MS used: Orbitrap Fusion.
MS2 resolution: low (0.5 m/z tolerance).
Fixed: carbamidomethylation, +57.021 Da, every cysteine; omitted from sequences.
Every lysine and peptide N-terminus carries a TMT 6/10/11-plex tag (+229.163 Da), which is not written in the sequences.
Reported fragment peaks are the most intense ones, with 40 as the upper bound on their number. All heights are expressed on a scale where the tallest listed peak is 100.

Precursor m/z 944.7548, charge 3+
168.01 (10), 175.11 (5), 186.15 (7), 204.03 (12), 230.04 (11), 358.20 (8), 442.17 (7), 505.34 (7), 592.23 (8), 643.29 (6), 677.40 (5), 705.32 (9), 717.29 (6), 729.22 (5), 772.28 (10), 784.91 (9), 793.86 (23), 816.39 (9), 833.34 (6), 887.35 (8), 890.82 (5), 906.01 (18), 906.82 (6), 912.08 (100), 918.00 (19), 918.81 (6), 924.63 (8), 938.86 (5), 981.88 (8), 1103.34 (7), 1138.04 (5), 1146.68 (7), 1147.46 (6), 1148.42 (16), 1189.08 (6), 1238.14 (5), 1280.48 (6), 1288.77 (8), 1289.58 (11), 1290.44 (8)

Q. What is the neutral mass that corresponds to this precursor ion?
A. Take the m/z, subtract 1.00728, multiply what remains by 3, and you get 2831.243 Da.

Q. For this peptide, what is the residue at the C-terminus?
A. Arginine, written R.

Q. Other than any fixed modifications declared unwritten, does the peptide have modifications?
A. Yes, the peptide is modified: phosphorylation on S12.

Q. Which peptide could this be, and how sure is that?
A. QFSIQAEDERES(ph)TDDESNPLGR, 85% or QFSIQAEDEREST(ph)DDESNPLGR, 10%

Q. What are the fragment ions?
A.
175.11  y1
358.20  b1
442.17  y4
505.34  b2
592.23  b3
643.29  y6
705.32  b4
717.29  b10++
729.22  y13-H3PO4++
772.28  y7
793.86  y14-H3PO4++
816.39  b5-NH3 or b12-H3PO4++
833.34  b5
887.35  y8
912.08  prec-H3PO4+++
924.63  b14-H3PO4++
938.86  prec-H2O+++
981.88  b15-H3PO4++
1103.34  y10
1148.42  b8
1189.08  y21-H3PO4++
1238.14  y21++
1280.48  b21-H3PO4++

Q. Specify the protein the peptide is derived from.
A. E3 ubiquitin-protein ligase TRIP12 (TRIP12, Q14669), residues 1365 to 1386.

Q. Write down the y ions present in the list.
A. y1, y4, y6, y7, y8, y10 and y21.

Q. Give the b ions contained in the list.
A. b1, b2, b3, b4, b5, b8 and b10.

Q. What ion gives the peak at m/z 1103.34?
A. The peak at m/z 1103.34 comes from y10, that is, the last 10 residues (TDDESNPLGR), charge 1+.